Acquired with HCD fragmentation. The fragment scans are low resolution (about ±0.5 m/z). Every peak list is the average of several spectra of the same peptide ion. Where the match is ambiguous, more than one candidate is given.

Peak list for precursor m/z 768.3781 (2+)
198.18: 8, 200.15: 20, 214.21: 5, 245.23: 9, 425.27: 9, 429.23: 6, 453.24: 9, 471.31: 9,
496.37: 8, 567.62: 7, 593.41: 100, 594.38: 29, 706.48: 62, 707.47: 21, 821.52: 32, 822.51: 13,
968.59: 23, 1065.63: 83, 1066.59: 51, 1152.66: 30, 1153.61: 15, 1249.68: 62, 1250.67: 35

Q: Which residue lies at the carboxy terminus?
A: Arginine, i.e. R.

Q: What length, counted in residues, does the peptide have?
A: Number of residues: 15.

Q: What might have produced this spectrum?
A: AGASPSPFDIPASYR [99%]

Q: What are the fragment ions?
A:
425.27	y3
496.37	y4
593.41	y5
706.48	y6
821.52	y7
968.59	y8
1065.63	y9
1152.66	y10
1249.68	y11
200.15	b3
471.31	b6
453.24	b6-H2O
594.38	y5 iso1
707.47	y6 iso1
822.51	y7 iso1
1066.59	y9 iso1
1153.61	y10 iso1
1250.67	y11 iso1